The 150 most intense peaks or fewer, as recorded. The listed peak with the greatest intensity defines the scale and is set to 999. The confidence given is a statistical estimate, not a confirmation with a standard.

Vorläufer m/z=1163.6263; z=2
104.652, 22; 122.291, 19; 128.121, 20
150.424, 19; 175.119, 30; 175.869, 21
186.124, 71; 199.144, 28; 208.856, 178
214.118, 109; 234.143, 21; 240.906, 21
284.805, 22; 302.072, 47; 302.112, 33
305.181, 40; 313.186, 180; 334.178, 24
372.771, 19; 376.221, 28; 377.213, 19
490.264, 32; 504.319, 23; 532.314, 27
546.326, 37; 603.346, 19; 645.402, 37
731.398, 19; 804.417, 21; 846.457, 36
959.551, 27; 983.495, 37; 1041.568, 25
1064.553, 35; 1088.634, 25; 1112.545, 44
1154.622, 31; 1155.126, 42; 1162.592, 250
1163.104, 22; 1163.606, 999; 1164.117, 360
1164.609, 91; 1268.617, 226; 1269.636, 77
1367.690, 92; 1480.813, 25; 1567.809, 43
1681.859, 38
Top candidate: VVLGYLNSLVGVEHDQLNAASK, probability 99%
Chemical formula: C103H168N28O33
Precursor mass error: +2.2 ppm
Intensity explained: 26%
Bonds covered: 16 of 21
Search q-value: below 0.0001
Peak labels:
234.14 y2
305.18 y3
376.22 y4
490.26 y5
603.35 y6
731.40 y7
983.50 y9
1112.55 y10
1268.62 y12
1367.69 y13
1567.81 y15
1681.86 y16
1064.55 y20(2+)
199.14 b2
532.31 b5
645.40 b6
846.46 b8
959.55 b9
1480.81 b14
504.32 a5
1154.62 precursor-H2O(2+)
334.18 int LGY
1155.13 precursor-H2O(2+) M+1

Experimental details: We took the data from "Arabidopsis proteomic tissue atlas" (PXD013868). organism=Arabidopsis thaliana. The sample: strain: Columbia-0; genotype: wild type. Proteolytic enzyme: trypsin. Precursors were fragmented using HCD; instrument: Q Exactive HF.